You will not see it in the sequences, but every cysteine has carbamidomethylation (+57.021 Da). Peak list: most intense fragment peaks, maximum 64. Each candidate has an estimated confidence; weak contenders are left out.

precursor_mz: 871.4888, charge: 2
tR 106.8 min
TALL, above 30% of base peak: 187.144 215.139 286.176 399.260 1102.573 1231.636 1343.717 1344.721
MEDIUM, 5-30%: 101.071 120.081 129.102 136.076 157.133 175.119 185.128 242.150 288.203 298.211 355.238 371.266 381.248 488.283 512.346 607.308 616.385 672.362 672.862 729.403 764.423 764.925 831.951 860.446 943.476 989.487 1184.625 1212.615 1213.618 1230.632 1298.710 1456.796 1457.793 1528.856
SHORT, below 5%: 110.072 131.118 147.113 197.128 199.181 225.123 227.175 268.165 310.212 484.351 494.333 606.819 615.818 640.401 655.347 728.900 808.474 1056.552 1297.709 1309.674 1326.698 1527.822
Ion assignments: 175.119 y1+, 288.203 y2+, 488.283 y4+, 860.446 y7+, 989.487 y8+, 1102.573 y9+, 1230.632 y10+, 615.818 y10++, 1343.717 y11+, 672.362 y11++, 1456.796 y12+, 728.900 y12++, 764.423 y13++, 215.139 b2+, 286.176 b3+, 399.260 b4+, 512.346 b5+, 640.401 b6+, 1212.615 y10-H2O+, 606.819 y10-H2O++, 607.308 y10-NH3++, 1326.698 y11-NH3+, 197.128 b2-H2O+, 268.165 b3-H2O+, 381.248 b4-H2O+, 494.333 b5-H2O+, 187.144 a2+, 371.266 a4+, 484.351 a5+, 157.133 int LA-CO, 185.128 int LA, 199.181 int IL-CO, 227.175 int IL, 242.150 int LQ, 298.211 int LAI, 101.071 Imm-Q, 672.862 y11++ iso1, 764.925 y13++ iso1, 1231.636 y10+ iso1, 1344.721 y11+ iso1, 1457.793 y12+ iso1
Likeliest peptide: TLAILQIES[Formyl]EKAELR (0.90)
Modified residues: formylation on S9 | Elemental formula: C76H132N20O26 | Calculated monoisotopic mass: 1740.9622 Da | Precursor mass error: +0.5 ppm | Intensity explained: 81% | Bonds covered: 10 of 14 | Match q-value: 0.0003 | Protein: NADH dehydrogenase [ubiquinone] 1 beta subcomplex subunit 5, mitochondrial (Ndufb5, Q9CQH3) | Residues: 136-150 | Organism: Mus musculus | Observed mass: 1740.963 Da

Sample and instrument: The sample originates from Mus musculus. Conditions of this sample: genotype: wild type; material: heart; extract: integral membrane fraction (carbonate-extracted); time: adult. Proteolysis was carried out with trypsin.